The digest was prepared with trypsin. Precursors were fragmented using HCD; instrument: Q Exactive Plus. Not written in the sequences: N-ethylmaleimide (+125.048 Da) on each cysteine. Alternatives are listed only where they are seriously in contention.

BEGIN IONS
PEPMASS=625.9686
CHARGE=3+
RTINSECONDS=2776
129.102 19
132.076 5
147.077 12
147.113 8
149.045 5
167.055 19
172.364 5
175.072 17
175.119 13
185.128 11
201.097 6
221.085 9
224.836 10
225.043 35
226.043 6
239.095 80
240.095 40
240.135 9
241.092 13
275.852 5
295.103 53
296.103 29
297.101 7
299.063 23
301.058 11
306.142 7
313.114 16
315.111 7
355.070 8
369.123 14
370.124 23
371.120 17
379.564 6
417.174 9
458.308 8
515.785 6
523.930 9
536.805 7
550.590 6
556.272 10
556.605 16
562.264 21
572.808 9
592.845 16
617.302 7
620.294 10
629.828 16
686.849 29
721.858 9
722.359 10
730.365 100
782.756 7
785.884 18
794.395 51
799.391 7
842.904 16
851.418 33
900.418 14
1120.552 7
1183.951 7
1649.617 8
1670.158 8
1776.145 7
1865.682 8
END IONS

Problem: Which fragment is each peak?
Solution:
730.365 → y13++
794.395 → y14++
851.418 → y15++
686.849 → y12++
785.884 → y14-NH3++
175.072 → b2
629.828 → y11++
842.904 → y15-NH3++
175.119 → y1
147.077 → a2
620.294 → parent-NH3+++
722.359 → y13-NH3++ M+1
572.808 → y10++
721.858 → y13-NH3++
417.174 → b4
458.308 → y4
515.785 → y9++

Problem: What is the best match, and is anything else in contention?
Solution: SSNQSNNNRGETEVALR (0.99)

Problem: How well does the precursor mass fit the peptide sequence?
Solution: Theoretical m/z = 625.9683, thus error = +0.5 ppm.

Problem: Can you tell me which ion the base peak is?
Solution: mz=730.365; ion=y13++; description=the last 13 residues (SNNNRGETEVALR), charge 2+